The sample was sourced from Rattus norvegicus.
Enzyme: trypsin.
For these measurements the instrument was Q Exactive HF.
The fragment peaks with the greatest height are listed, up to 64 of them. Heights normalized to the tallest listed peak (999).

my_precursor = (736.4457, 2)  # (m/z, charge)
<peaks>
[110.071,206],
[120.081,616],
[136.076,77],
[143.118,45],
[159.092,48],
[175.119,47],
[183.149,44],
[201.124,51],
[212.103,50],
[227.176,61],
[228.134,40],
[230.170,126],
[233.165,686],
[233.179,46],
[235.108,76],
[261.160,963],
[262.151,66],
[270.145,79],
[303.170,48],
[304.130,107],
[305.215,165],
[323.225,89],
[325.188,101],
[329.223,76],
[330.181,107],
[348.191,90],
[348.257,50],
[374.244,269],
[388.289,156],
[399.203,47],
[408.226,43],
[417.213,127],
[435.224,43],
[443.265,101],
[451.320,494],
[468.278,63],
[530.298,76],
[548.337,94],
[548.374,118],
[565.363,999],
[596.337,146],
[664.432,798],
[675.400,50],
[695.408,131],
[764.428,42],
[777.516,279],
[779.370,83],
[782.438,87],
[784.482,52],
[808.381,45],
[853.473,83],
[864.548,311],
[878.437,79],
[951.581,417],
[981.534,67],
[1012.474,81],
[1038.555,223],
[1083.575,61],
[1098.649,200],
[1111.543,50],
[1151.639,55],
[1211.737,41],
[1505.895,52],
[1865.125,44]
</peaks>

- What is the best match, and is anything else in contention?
  FLLFSSLVNK[+304.2071]
Reliability: 99%

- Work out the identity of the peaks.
  451.320 = y1+ | 565.363 = y2+ | 664.432 = y3+ | 777.516 = y4+ | 864.548 = y5+ | 951.581 = y6+ | 1098.649 = y7+ | 1211.737 = y8+ | 261.160 = b2+ | 374.244 = b3+ | 548.337 = y2-NH3+ | 233.165 = a2+ | 201.124 = SL internal | 227.176 = LL internal | 235.108 = FS internal | 330.181 = LFS-H2O internal | 348.191 = LFS internal | 435.224 = LFSS internal | 120.081 = immonium F | 305.215 = cleaved tag

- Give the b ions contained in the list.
  b2 and b3.

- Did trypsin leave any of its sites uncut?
  None.